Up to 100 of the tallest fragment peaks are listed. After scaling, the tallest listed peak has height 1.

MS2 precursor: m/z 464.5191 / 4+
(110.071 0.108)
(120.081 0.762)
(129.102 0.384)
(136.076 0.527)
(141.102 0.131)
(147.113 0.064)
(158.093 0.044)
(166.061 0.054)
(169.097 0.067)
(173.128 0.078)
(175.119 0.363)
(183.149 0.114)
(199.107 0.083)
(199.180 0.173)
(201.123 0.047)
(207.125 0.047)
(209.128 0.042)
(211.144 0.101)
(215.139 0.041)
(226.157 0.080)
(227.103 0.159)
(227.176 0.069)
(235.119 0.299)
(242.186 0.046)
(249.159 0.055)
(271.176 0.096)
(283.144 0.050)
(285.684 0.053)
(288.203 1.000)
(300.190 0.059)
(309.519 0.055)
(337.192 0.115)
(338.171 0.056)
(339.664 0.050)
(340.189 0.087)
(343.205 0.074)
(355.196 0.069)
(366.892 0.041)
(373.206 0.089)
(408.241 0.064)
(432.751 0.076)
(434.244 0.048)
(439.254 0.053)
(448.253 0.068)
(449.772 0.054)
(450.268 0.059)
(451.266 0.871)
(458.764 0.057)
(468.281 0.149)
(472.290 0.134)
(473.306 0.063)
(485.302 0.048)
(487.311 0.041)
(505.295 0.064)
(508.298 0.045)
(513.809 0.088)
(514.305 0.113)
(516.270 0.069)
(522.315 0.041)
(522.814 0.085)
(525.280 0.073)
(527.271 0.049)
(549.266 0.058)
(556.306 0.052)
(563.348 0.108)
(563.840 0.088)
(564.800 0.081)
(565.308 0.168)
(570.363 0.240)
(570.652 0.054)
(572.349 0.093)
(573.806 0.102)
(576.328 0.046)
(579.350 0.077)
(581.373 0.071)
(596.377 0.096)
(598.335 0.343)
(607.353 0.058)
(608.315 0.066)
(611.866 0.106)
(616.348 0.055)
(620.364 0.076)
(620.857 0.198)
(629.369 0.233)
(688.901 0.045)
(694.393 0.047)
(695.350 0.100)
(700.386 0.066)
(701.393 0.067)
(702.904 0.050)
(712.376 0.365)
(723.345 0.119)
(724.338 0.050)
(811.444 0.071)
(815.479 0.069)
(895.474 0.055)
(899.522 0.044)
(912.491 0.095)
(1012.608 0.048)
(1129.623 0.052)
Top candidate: KPELKIPHTVNFYLR, probability 99%
Elemental formula: C88H139N23O21 | Calculated monoisotopic mass: 1854.0516 Da | Bond coverage: 14 of 14 | Neutral mass: 1854.047 Da | Order taken from the database: none
Assignments: y2 = 288.20, y3 = 451.27, immonium F = 120.08, immonium Y = 136.08, y5 = 712.38, y1 = 175.12, y4 = 598.34, PH internal = 235.12, b11(2+) = 629.37, b11-17(2+) = 620.86, PE internal = 227.10, b4 = 468.28, b8(2+) = 472.29, IP-28 internal = 183.15, b9-17(2+) = 514.31, immonium H = 110.07, b10-18(2+) = 563.35, y9(2+) = 573.81, IP internal = 211.14, y5-17 = 695.35, b5 = 596.38, y2-17 = 271.18, y7 = 912.49, b10(2+) = 572.35, b9-18(2+) = 513.81, b10-17(2+) = 563.84, PEL internal = 340.19, b9(2+) = 522.81, PE-28 internal = 199.11, y9-18(2+) = 564.80, b2 = 226.16, TV-28 internal = 173.13, b5-17 = 579.35, b11-18(2+) = 620.36, y8(2+) = 525.28, y6 = 811.44, y8-18(2+) = 516.27, b3 = 355.20, b3-18(2+) = 169.10, b4-18 = 450.27, b3-17 = 338.17, y7-17 = 895.47, b12(2+) = 702.90, y3-17 = 434.24, PH-28 internal = 207.13, TV internal = 201.12, y11(2+) = 694.39, y14(3+) = 576.33, LK internal = 242.19, y1-17 = 158.09, b2-17 = 209.13

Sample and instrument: Sample conditions: run type: standard. The fragments were produced by HCD. These are synthetic peptides, not a digest.